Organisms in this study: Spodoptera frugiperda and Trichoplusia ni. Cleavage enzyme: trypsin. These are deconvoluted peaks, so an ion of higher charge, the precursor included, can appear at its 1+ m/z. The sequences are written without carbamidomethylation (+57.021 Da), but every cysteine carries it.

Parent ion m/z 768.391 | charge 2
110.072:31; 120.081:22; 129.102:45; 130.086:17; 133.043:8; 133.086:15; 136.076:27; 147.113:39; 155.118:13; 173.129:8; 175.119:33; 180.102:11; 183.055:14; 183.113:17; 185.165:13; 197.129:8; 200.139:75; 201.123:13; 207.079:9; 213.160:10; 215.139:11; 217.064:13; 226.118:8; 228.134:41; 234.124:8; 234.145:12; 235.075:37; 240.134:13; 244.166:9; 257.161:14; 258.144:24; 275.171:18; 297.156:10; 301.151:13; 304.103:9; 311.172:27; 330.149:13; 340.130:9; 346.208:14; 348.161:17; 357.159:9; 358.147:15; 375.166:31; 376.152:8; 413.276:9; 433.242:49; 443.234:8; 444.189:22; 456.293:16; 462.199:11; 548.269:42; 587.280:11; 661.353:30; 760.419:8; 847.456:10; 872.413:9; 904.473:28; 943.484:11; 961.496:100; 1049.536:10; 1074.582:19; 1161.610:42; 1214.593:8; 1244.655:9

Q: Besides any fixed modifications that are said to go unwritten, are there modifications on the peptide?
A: Yes, specifically oxidation on M3.

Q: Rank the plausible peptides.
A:
  NLM(ox)SLGGSVIDSAQK (confidence 99%)

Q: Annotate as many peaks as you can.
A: 129.102 [y1-18] | 130.086 [y1-17] | 147.113 [y1] | 173.129 [internal SL-28] | 183.113 [internal SL-18] | 185.165 [internal VI-28] | 200.139 [a2] | 201.123 [internal SL] | 207.079 [internal M(ox)S-28] | 213.160 [internal VI] | 217.064 [internal M(ox)S-18] | 228.134 [b2] | 235.075 [internal M(ox)S] | 257.161 [y2-18] | 258.144 [y2-17] | 275.171 [y2] | 301.151 [internal GGSV] | 311.172 [b3-64] | 330.149 [internal LM(ox)S-18] | 346.208 [y3] | 348.161 [internal LM(ox)S] | 357.159 [b3-18] | 358.147 [b3-17] | 375.166 [b3] | 433.242 [y4] | 444.189 [b4-18] | 462.199 [b4] | 548.269 [y5] | 661.353 [y6] | 760.419 [y7] | 847.456 [y8] | 904.473 [y9] | 943.484 [y10-18] | 961.496 [y10] | 1074.582 [y11] | 1161.610 [y12] | 1244.655 [y13-64]

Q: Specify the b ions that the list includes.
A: b2, b3 and b4.

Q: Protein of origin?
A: RNA polymerase II-associated protein 1 (LOC118274744, A0A9R0DD14, Spodoptera frugiperda), residues 786 to 800; number of other genes with the same peptide: 1.

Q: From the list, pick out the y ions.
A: y1, y2, y3, y4, y5, y6, y7, y8, y9, y10, y11 and y12.